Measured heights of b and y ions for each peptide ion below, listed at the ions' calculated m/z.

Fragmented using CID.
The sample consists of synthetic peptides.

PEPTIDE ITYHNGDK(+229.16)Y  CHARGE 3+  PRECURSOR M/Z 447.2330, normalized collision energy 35
182.081 16 y1
215.139 12 b2
270.173 2 y2^2
315.156 2 b5^2
343.666 2 b6^2
356.197 1 y4^2
378.202 1 b3
401.180 11 b7^2
413.219 4 y5^2
481.748 6 y6^2
515.261 2 b4
539.339 10 y2
563.280 76 y7^2
579.809 67 b8^2
613.804 100 y8^2
654.366 1 y3
711.387 2 y4
801.353 1 b7
825.430 3 y5

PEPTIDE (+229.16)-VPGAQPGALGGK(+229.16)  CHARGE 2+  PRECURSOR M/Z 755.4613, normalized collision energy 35
329.239 39 b1
376.276 2 y1
414.761 3 y7^2
433.297 4 y2
483.313 2 b3
490.319 16 y3
554.350 5 b4
591.346 64 y11^2
603.403 9 y4
674.440 3 y5
682.409 24 b5
731.461 3 y6
828.514 73 y7
907.520 4 b8
956.573 3 y8
1020.604 4 b9
1027.610 3 y9
1077.625 1 b10
1084.631 2 y10
1181.684 100 y11

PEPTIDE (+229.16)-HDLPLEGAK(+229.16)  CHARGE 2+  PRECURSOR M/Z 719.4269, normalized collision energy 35
367.229 12 b1
376.276 11 y1
447.313 4 y2
482.256 100 b2
504.334 32 y3
595.340 49 b3
633.377 11 y4
692.393 3 b4
746.461 4 y5
805.477 6 b5
843.514 86 y6
934.520 21 b6
956.598 67 y7
991.541 3 b7
1062.578 6 b8
1071.625 23 y8

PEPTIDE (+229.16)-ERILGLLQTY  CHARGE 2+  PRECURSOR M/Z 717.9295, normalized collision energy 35
283.129 6 y2
359.213 4 b1
399.755 3 b5^2
411.187 2 y3
456.297 12 b6^2
512.839 19 b7^2
515.314 5 b2
576.869 100 b8^2
627.393 34 b9^2
628.398 33 b3
741.482 8 b4
798.503 5 b5
911.588 18 b6
1024.672 27 b7
1076.646 4 y9
1152.730 17 b8

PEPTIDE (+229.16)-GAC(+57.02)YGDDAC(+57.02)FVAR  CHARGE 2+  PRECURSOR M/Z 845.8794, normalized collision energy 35
287.192 4 b1
345.224 2 y3
358.229 7 b2
492.293 4 y4
518.259 15 b3
587.253 1 y10^2
652.324 4 y5
681.323 12 b4
723.361 100 y6
738.344 8 b5
838.388 33 y7
853.371 35 b6
953.415 2 y8
968.398 88 b7
1010.436 13 y9
1039.435 10 b8
1173.499 9 y10
1199.466 10 b9
1333.530 9 y11
1346.534 7 b10
1404.567 5 y12
1445.603 8 b11
1516.640 13 b12

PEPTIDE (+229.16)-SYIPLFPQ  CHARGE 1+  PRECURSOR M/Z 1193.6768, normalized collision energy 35
480.266 9 b2
593.350 37 b3
601.334 7 y5
690.402 2 b4
714.419 1 y6
803.486 20 b5
950.555 100 b6
1047.608 2 b7

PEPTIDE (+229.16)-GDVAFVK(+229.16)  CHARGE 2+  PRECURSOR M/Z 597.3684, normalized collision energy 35
287.192 6 b1
376.276 54 y1
402.219 100 b2
475.344 33 y2
501.287 31 b3
572.324 35 b4
622.413 37 y3
693.450 47 y4
719.393 40 b5
792.518 76 y5
818.461 37 b6
907.545 9 y6

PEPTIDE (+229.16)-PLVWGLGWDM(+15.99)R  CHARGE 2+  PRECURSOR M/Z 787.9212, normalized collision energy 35
322.154 25 y2
440.307 18 b2
539.375 31 b3
623.261 3 y4
680.282 5 y5
725.455 18 b4
850.388 9 y7
895.560 14 b6
952.582 6 b7
1036.467 17 y8
1135.535 5 y9
1138.661 5 b8
1248.619 1 y10
1253.688 100 b9
1400.723 1 b10

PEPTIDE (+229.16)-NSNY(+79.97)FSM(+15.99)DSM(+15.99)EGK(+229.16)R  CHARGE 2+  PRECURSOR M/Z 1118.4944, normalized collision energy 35
344.213 3 b1
431.245 2 b2
532.377 3 y2
545.288 4 b3
589.398 28 y3
718.441 4 y4
788.318 5 b4
846.354 1 y11^2
865.476 4 y5
935.386 17 b5
946.891 3 y13^2
952.508 100 y6
1022.418 10 b6
1031.439 8 b13^2
1067.535 7 y7
1169.454 3 b7
1214.571 2 y8
1284.481 79 b8
1301.603 5 y9
1448.671 4 y10
1518.548 1 b10
1647.591 9 b11
1691.701 1 y11
1704.612 1 b12
1892.776 2 y13

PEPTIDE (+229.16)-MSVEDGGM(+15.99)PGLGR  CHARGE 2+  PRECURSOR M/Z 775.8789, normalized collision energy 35
499.299 11 y5
676.354 11 b4
760.377 44 y8
791.381 100 b5
1052.459 11 b8

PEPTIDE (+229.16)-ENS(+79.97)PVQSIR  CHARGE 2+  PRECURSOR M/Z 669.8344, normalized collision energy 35
288.203 3 y2
359.213 7 b1
375.235 10 y3
473.256 3 b2
503.294 10 y4
640.254 2 b3
699.415 100 y6
836.375 10 b5
866.413 5 y7
964.434 11 b6
980.456 3 y8
1164.550 2 b8

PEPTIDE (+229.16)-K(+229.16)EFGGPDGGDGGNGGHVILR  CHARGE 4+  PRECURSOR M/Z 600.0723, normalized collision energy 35
175.119 3 y1
213.143 1 y5^3
288.203 10 y2
289.172 1 y8^3
294.218 2 b1^2
319.211 12 y5^2
327.186 2 y10^3
347.722 4 y6^2
358.739 11 b2^2
376.232 14 y7^2
384.535 2 y12^3
401.287 28 y3
403.543 2 y13^3
432.273 9 b3^2
433.254 6 y8^2
441.885 2 y14^3
460.784 15 b4^2
461.764 7 y9^2
474.236 2 y15^3
489.295 33 b5^2
490.275 28 y10^2
493.243 2 y16^3
500.355 35 y4
512.250 1 y17^3
537.821 7 b6^2
547.789 6 y11^2
561.273 5 y18^3
576.299 3 y12^2
587.428 4 b1
595.335 2 b7^2
604.810 1 y13^2
623.845 40 b8^2
633.311 50 b16^3
637.414 19 y5
652.356 17 b9^2
662.324 1 y14^2
666.334 17 b17^3
694.436 14 y6
704.029 23 b18^3
709.869 100 b10^2
710.850 22 y15^2
716.471 8 b2
738.380 20 b11^2
739.361 3 y16^2
741.723 11 b19^3
751.457 21 y7
766.891 33 b12^2
767.871 7 y17^2
823.912 15 b13^2
841.406 3 y18^2
852.423 10 b14^2
863.539 2 b3
865.500 6 y8
880.934 26 b15^2
905.927 2 y19^2
920.561 1 b4
922.522 3 y9
977.582 1 b5
979.543 2 y10
1189.662 1 b7

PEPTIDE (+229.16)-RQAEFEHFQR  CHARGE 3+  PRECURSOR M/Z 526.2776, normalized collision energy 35
175.119 16 y1
193.639 2 b1^2
225.627 2 y3^2
257.669 1 b2^2
293.187 5 b3^2
303.178 8 y2
357.708 1 b4^2
358.677 51 y5^2
386.271 7 b1
432.212 24 y6^2
450.246 34 y3
496.733 100 y7^2
514.330 1 b2
564.293 55 b7^2
585.367 2 b3
587.305 63 y4
596.281 2 y9^2
637.828 23 b8^2
701.857 55 b9^2
714.410 8 b4
716.347 15 y5
861.478 3 b5
863.416 20 y6
990.521 9 b6
992.458 3 y7
1063.496 3 y8
1191.554 1 y9

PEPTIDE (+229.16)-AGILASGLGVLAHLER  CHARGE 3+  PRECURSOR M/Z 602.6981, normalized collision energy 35
175.119 4 y1
209.126 1 y3^2
277.656 15 y4^2
301.207 2 b1
304.162 12 y2
313.174 9 y5^2
358.229 3 b2
369.716 22 y6^2
417.246 23 y3
419.251 13 y7^2
447.761 33 y8^2
471.313 28 b3
504.303 18 y9^2
532.814 21 y10^2
554.305 80 y4
576.330 26 y11^2
584.397 72 b4
611.849 2 y12^2
625.342 98 y5
655.434 37 b5
668.391 5 y13^2
695.424 12 b13^2
724.933 5 y14^2
738.426 100 y6
742.466 15 b6
751.966 18 b14^2
753.444 2 y15^2
799.488 82 b7
816.488 35 b15^2
837.494 20 y7
894.516 73 y8
912.572 16 b8
969.593 50 b9
1007.600 5 y9
1064.621 4 y10
1068.661 17 b10
1151.653 3 y11
1181.745 4 b11
1252.783 6 b12